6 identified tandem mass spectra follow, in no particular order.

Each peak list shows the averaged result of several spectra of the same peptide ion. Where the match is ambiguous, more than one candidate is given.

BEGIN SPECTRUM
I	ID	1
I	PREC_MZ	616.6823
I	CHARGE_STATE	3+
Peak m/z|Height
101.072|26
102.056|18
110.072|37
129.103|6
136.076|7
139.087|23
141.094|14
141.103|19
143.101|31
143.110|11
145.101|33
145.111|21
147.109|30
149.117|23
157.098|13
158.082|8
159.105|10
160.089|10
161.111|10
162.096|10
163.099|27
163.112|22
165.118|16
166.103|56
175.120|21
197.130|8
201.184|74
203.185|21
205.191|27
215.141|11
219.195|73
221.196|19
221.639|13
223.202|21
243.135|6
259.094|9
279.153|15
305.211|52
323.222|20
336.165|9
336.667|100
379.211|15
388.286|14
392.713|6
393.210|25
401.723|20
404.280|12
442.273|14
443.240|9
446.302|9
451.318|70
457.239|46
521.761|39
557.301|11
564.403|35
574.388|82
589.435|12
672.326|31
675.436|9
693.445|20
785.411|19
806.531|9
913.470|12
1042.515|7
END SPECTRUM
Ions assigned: y1 (451.32), y2 (564.40), y3 (693.45), y4 (806.53), b1 (442.27), b1^2+ (221.64), b2 (557.30), b2^2+ (279.15), b3 (672.33), b3^2+ (336.67), b4 (785.41), b4^2+ (393.21), b5 (913.47), b5^2+ (457.24), b6 (1042.52), b6^2+ (521.76), y3-H2O (675.44), immonium Q (101.07), immonium E (102.06), immonium H (110.07), tag ion (305.21)
Suggested sequence: [iTRAQ8plex]-HDDLQELELK[iTRAQ8plex]
Confidence: near certain, 99%
Modified residues: an iTRAQ 8-plex tag on the N-terminus and an iTRAQ 8-plex tag on K10; Intensity explained: 40%; Bond coverage: 9 of 9; Taxon: Escherichia coli

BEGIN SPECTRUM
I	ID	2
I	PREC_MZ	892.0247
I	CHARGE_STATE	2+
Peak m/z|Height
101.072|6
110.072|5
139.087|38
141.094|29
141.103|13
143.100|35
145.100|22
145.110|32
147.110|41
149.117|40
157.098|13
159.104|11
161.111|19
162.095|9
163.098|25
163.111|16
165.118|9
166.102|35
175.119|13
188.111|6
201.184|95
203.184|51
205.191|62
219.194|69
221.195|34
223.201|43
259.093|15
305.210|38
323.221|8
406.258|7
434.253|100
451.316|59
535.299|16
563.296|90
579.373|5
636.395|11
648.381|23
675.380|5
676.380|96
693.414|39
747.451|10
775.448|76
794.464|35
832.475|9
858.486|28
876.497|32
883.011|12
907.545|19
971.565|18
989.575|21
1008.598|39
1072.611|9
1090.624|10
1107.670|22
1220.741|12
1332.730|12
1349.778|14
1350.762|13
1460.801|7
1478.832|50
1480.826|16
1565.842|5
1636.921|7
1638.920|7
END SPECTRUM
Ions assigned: y1 (451.32), y2 (579.37), y3 (636.40), y4 (693.41), y5 (794.46), y6 (907.55), y7 (1008.60), y8 (1107.67), y9 (1220.74), y10 (1349.78), b1 (434.25), b2 (563.30), b3 (676.38), b4 (775.45), b5 (876.50), b6 (989.58), b7 (1090.62), b10 (1332.73), b5-H2O (858.49), b6-H2O (971.57), b7-H2O (1072.61), a1 (406.26), a2 (535.30), a3 (648.38), a4 (747.45), precursor-H2O^2+ (883.01), immonium Q (101.07), tag ion (305.21), y10 iso1 (1350.76)
Suggested sequence: [iTRAQ8plex]-EELVTLTGGQK[iTRAQ8plex]
Confidence: near certain, 99%
Modified residues: an iTRAQ 8-plex tag on the N-terminus and an iTRAQ 8-plex tag on K11; Intensity explained: 49%; Bond coverage: 10 of 10; Taxon: Escherichia coli

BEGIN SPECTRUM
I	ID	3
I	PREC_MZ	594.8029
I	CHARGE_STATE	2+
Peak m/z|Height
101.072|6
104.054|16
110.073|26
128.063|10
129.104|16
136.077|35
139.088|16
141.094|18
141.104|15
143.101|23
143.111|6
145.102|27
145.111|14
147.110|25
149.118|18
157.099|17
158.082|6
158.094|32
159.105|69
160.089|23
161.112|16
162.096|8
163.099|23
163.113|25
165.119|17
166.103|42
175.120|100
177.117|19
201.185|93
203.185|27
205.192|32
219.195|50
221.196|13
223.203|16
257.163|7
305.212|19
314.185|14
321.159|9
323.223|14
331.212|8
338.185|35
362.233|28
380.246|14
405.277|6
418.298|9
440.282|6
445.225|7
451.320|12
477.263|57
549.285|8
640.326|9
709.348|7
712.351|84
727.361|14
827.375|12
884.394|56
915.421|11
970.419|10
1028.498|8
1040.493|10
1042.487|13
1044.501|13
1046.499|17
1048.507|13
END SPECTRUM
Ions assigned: y1 (175.12), y3 (331.21), y5 (549.29), y6 (712.35), y7 (827.38), b1 (362.23), b2 (477.26), b3 (640.33), b4 (727.36), b6 (915.42), y1-NH3 (158.09), y2-NH3 (257.16), y3-NH3 (314.19), y4-NH3 (445.23), b4-H2O (709.35), immonium M (104.05), immonium Y (136.08), tag ion (305.21)
Suggested sequence: [iTRAQ8plex]-GN[Deamidated]YSMGVR
Confidence: near certain, 99%
Modified residues: an iTRAQ 8-plex tag on the N-terminus and deamidation on N2; Intensity explained: 33%; Bond coverage: 7 of 7; Taxon: Escherichia coli

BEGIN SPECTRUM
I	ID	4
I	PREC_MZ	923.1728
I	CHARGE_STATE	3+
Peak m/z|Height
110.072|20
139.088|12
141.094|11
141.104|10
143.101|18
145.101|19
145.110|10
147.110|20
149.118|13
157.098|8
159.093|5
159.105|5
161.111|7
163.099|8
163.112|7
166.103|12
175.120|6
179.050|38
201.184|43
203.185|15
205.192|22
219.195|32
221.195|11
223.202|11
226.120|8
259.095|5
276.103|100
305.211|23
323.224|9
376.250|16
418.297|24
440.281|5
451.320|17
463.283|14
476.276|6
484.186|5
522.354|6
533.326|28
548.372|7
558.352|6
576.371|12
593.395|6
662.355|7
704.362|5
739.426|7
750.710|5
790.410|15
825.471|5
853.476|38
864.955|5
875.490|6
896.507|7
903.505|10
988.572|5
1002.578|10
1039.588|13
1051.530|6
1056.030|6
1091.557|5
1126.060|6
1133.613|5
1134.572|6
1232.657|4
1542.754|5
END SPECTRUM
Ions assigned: y1 (451.32), y2 (522.35), y3 (593.40), y7 (1039.59), b1 (418.30), b2 (533.33), b7 (1051.53), b10^2+ (864.96), y3-NH3 (576.37), tag ion (305.21)
Suggested sequence: [iTRAQ8plex]-IN[Deamidated]GQAFDMNK[iTRAQ8plex]PMFAAAK[iTRAQ8plex]
Confidence: very likely, 90%
Modified residues: an iTRAQ 8-plex tag on the N-terminus, deamidation on N2, an iTRAQ 8-plex tag on K10 and an iTRAQ 8-plex tag on K17; Intensity explained: 17%; Bond coverage: 7 of 16; Taxon: Escherichia coli

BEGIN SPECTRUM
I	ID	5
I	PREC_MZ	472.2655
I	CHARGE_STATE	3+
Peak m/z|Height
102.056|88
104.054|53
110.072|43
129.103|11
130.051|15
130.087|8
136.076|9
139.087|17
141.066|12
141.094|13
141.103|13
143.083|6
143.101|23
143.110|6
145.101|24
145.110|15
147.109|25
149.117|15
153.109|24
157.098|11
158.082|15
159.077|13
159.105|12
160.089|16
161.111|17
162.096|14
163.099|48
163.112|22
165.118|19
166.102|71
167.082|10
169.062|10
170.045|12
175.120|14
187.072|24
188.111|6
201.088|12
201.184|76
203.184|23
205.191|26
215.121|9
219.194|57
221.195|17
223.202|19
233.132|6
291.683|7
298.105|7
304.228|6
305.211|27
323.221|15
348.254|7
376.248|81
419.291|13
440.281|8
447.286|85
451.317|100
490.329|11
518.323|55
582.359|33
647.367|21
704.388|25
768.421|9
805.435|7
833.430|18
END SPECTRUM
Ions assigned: y1 (451.32), y2 (582.36), y2^2+ (291.68), y4 (768.42), b1 (376.25), b2 (447.29), b3 (518.32), b4 (647.37), b5 (704.39), b6 (833.43), a1 (348.25), a2 (419.29), a3 (490.33), a6 (805.44), immonium E (102.06), immonium M (104.05), tag ion (305.21)
Suggested sequence: [iTRAQ8plex]-AAAEGEMK[iTRAQ8plex]
Confidence: near certain, 99%
Modified residues: an iTRAQ 8-plex tag on the N-terminus and an iTRAQ 8-plex tag on K8; Intensity explained: 42%; Bond coverage: 7 of 7; Taxon: Escherichia coli

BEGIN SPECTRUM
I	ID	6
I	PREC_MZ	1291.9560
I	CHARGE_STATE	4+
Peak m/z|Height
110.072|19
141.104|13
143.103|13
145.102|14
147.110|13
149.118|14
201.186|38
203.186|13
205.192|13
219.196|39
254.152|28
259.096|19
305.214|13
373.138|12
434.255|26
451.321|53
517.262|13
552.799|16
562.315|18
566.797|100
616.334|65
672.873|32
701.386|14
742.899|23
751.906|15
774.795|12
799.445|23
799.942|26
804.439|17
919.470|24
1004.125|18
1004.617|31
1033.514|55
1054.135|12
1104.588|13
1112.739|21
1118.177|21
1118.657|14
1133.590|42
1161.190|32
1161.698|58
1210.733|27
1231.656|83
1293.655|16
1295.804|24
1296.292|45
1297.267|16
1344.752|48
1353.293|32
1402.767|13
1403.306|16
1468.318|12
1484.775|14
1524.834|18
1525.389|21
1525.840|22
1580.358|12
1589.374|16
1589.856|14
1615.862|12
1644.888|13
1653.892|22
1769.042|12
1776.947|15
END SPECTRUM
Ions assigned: y1 (451.32), y7 (1112.74), y15^2+ (1004.13), y19^2+ (1161.19), y20^2+ (1210.73), y22^2+ (1295.80), y23^2+ (1353.29), y26^2+ (1524.83), b1 (434.26), b2 (562.32), b4 (804.44), b5 (919.47), b6 (1033.51), b8 (1231.66), b9 (1344.75), b12 (1615.86), y27-NH3^2+ (1580.36), y28-NH3^2+ (1644.89), b11-H2O (1484.78), int EQD (373.14), immonium H (110.07), tag ion (305.21), y15^2+ iso1 (1004.62), y19^2+ iso1 (1161.70), y22^2+ iso1 (1296.29)
Suggested sequence: [iTRAQ8plex]-EQLEDNVVLGTLMLEQDEVDGLVSGAVHTTANTIRPPLQLIK[iTRAQ8plex]
Confidence: very likely, 90%
Modified residues: an iTRAQ 8-plex tag on the N-terminus and an iTRAQ 8-plex tag on K42; Intensity explained: 46%; Bond coverage: 16 of 41; Taxon: Escherichia coli

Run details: Sample organism: Escherichia coli. Which fragmentation method? HCD.